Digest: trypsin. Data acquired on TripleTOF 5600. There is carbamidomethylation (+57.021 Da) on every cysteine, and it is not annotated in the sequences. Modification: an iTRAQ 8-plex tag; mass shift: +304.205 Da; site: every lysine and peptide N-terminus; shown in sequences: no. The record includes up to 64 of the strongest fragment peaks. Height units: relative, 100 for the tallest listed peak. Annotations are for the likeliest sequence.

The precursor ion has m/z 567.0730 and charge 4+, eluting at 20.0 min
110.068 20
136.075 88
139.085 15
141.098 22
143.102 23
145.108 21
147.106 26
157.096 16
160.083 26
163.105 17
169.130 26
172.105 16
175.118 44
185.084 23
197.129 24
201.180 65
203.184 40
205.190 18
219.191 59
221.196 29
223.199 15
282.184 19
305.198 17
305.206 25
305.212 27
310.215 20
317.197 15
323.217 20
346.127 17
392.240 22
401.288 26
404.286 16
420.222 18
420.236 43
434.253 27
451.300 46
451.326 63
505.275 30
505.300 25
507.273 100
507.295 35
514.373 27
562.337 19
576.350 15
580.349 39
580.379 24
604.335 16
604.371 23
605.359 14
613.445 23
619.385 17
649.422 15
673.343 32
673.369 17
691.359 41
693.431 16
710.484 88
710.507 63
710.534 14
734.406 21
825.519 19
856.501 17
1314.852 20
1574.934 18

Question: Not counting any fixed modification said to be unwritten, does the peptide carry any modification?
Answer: No, there is none to report.

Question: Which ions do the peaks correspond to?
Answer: 175.12 is y1 +R; 401.29 is y3 +II; 514.37 is y4 +L; 613.45 is y5 +V; 710.48 is y6 +P; 825.52 is y7 +D; 1314.85 is y9 +GK; 1574.93 is y11 +ME; 392.24 is b1 +S; 507.27 is b2 +D; 604.34 is b3 +P; 691.36 is b4 +S; 649.42 is y9-NH3 2+; 673.34 is b4-H2O; 310.22 is int. PVL; 605.36 is int. GKD; 734.41 is int. EGKD; 305.21 is tag ion

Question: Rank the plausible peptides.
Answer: SDPSMEGKDPVLIIR [firm, 99%]